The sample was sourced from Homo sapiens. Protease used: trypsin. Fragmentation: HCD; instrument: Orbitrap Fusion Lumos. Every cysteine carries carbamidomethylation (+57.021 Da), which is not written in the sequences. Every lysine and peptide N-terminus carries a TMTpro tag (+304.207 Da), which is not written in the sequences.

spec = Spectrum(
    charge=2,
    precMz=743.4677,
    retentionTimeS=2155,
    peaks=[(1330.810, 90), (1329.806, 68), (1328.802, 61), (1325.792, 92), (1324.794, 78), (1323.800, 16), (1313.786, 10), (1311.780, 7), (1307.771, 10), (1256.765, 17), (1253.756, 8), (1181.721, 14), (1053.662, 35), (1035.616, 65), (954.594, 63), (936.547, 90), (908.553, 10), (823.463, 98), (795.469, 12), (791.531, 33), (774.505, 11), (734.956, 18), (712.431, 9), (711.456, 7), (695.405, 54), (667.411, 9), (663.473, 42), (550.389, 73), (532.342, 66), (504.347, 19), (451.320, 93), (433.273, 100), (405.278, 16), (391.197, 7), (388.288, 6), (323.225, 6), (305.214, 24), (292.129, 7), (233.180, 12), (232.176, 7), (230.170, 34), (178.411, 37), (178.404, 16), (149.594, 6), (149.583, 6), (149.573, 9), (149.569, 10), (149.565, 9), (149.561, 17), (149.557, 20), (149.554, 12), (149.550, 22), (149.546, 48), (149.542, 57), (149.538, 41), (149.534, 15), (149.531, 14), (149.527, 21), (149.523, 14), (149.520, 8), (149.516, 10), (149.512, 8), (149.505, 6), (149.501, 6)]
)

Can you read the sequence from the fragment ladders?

Taking the precursor at m/z 743.4677 with its charge of 2+, we get a neutral mass of 1484.921 Da.

From the C-terminus, the y series, with water plus one proton (19.018) as its origin:
y1 451.320: +432.302 = K(+304.21)
y2 550.389: +99.069 = V
y3 663.473: +113.084 = L/I
y4 791.531: +128.058 = Q
y5 954.594: +163.063 = Y
y6 1053.662: +99.068 = V
What is left from the last y ion to MH+: 432.27 = Q with the terminal +304.21

Reading from the N-terminal end, the b series starts at a proton (1.007):
b1 433.273: +432.266 = Q with the terminal +304.21
b2 532.342: +99.069 = V
b3 695.405: +163.063 = Y
b4 823.463: +128.058 = Q
b5 936.547: +113.084 = L/I
b6 1035.616: +99.069 = V
Delta (MH+ - H2O - last b): 432.30 = K(+304.21)

The peptide comes out as QVYQIVK, calculated mass 1484.921 Da. The masses do not tell L from I, so that choice is not read from the ladders.

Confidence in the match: 99%
Peaks accounted for: YQ internal 292.129 | whole tag 305.214 | VYQ internal 391.197 | a1 405.278 | b1 433.273 | y1 451.320 | a2 504.347 | b2 532.342 | y2 550.389 | y3 663.473 | a3 667.411 | b3 695.405 | prec-NH3++ 734.956 | y4-NH3 774.505 | y4 791.531 | a4 795.469 | b4 823.463 | a5 908.553 | b5 936.547 | y5 954.594 | b6 1035.616 | y6 1053.662